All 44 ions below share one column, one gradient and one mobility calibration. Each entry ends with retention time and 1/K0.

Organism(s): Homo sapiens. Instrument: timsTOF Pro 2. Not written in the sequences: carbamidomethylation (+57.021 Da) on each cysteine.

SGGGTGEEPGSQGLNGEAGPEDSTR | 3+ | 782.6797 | 40.8 min | 0.931
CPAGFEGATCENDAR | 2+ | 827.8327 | 37.9 min | 1.052
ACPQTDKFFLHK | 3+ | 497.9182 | 41.6 min | 0.784
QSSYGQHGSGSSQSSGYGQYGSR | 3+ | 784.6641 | 27.0 min | 0.914
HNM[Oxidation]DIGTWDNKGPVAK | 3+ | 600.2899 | 37.8 min | 0.915
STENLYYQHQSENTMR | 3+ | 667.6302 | 37.5 min | 0.896
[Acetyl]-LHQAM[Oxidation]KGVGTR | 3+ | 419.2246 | 39.9 min | 0.811
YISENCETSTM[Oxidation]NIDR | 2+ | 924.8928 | 40.3 min | 1.109
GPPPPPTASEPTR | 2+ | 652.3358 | 33.7 min | 0.955
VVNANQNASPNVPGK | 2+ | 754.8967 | 32.7 min | 1.018
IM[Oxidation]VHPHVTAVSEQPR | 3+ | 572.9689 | 35.3 min | 0.862
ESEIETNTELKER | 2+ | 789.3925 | 35.4 min | 1.085
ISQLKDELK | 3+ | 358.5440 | 36.3 min | 0.733
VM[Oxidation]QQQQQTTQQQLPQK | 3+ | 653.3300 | 28.7 min | 0.899
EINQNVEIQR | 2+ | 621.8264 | 38.8 min | 0.945
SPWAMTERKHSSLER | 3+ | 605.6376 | 36.3 min | 0.885
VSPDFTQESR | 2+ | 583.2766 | 38.6 min | 0.919
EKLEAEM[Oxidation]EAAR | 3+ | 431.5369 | 27.1 min | 0.769
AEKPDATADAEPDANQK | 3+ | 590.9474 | 27.5 min | 0.827
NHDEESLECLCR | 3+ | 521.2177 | 41.8 min | 0.841
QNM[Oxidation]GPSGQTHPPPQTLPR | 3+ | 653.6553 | 34.1 min | 0.965
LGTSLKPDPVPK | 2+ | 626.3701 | 42.0 min | 0.961
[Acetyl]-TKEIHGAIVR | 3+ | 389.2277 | 40.0 min | 0.784
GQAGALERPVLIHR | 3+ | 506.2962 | 42.0 min | 0.835
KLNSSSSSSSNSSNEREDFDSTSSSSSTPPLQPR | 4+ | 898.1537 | 42.4 min | 1.092
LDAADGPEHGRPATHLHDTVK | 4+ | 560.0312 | 29.8 min | 0.908
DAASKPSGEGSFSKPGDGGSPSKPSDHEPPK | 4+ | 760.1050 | 28.5 min | 1.026
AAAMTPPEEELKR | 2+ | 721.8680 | 41.5 min | 1.047
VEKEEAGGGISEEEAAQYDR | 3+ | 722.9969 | 42.1 min | 0.908
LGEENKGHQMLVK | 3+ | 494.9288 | 28.0 min | 0.828
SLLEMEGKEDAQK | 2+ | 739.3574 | 42.0 min | 1.062
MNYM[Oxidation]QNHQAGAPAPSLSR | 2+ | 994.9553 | 39.1 min | 1.158
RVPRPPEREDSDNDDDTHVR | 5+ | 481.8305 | 23.2 min | 0.813
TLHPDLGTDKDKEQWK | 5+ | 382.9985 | 38.0 min | 0.756
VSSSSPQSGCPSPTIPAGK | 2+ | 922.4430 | 41.6 min | 1.108
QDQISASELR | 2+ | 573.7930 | 41.7 min | 0.936
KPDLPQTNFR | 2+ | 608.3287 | 41.4 min | 0.958
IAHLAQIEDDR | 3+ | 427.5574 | 40.6 min | 0.796
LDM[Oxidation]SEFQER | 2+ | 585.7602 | 40.4 min | 0.930
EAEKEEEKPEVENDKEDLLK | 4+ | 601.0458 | 37.7 min | 0.931
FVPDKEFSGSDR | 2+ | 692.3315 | 39.5 min | 0.979
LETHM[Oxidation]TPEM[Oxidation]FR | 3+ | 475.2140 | 34.2 min | 0.808
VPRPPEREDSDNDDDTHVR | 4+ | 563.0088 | 26.8 min | 0.866
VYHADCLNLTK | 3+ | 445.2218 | 42.3 min | 0.769